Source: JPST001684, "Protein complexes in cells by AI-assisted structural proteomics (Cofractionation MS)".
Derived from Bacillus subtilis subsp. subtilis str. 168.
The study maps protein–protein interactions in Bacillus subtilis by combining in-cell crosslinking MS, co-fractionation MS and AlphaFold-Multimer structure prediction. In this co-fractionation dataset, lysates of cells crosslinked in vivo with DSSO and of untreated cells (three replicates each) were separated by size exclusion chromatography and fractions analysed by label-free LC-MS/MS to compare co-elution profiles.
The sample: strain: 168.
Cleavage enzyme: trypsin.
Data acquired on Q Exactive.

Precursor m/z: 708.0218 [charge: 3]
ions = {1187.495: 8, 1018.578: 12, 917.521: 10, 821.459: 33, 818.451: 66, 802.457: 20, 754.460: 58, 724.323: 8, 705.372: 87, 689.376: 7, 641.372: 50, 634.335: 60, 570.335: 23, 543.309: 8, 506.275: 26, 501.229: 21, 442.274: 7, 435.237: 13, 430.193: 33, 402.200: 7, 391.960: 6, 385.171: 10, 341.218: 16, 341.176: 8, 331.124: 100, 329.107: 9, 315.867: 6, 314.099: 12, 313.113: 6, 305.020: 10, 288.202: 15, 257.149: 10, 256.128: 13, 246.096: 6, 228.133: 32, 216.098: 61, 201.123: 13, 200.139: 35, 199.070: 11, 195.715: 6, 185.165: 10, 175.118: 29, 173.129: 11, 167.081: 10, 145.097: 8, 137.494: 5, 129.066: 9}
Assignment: TNDVAGDGTTTATVLAQAM(ox)IR (prob. 0.99)
Mass error: +3.0 ppm
Measured neutral mass: 2121.044 Da
Stretches of unproven order: T1-N2, G6-A12
Ion assignments: [(175.118, "y1 +R"), (288.202, "y2 +I"), (435.237, "y3 +M(ox)"), (506.275, "y4 +A"), (634.335, "y5 +Q"), (705.372, "y6 +A"), (818.451, "y7 +L"), (917.521, "y8 +V"), (1018.578, "y9 +T"), (216.098, "b2 +TN"), (331.124, "b3 +D"), (430.193, "b4 +V"), (501.229, "b5 +A"), (442.274, "y4-CH4SO"), (570.335, "y5-CH4SO"), (641.372, "y6-CH4SO"), (754.460, "y7-CH4SO"), (199.070, "b2-NH3"), (313.113, "b3-H2O"), (314.099, "b3-NH3"), (402.200, "a4"), (129.066, "internal AG"), (173.129, "internal TV-CO"), (201.123, "internal TV"), (228.133, "internal VAG")]